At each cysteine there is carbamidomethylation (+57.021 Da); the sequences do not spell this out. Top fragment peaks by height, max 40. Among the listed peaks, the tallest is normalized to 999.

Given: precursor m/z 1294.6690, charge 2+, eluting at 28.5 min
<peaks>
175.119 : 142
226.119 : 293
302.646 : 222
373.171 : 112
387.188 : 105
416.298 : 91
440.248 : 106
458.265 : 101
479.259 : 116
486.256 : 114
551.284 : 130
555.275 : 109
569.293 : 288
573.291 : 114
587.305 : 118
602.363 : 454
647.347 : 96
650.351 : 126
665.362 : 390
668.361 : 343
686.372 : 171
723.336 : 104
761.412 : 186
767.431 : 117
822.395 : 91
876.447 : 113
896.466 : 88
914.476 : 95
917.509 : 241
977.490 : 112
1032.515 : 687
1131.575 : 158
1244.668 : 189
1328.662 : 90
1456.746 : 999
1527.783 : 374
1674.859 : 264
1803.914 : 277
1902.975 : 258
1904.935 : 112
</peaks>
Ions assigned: 416.298 = y3; 602.363 = y5; 1032.515 = y9; 1131.575 = y10; 1244.668 = y11; 1456.746 = y13; 1527.783 = y14; 1674.859 = y15; 1902.975 = y17; 387.188 = b4; 486.256 = b5; 587.305 = b6; 686.372 = b7; 914.476 = b9; 569.293 = b6-H2O; 668.361 = b7-H2O; 767.431 = b8-H2O; 896.466 = b9-H2O; 373.171 = internal GSEV
Assignment: LGSEVTVVEFAPDIVPSMDGEIRK, probability 0.99
Modified residues: none
Formula: C114H186N28O38S
Calculated monoisotopic mass: 2587.3204 Da
Precursor mass error: +1.2 ppm
Backbone bonds with an ion: 12 of 23
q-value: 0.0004

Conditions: Taxon: Brachypodium distachyon. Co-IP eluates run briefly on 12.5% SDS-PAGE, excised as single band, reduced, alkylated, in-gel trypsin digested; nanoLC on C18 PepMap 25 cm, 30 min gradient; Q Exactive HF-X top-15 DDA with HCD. Sample conditions: material: leaf; health: healthy; extract: co-immunoprecipitation eluate, in-gel trypsin digest. The proteins underwent trypsin digestion. The spectra were recorded with HCD fragmentation.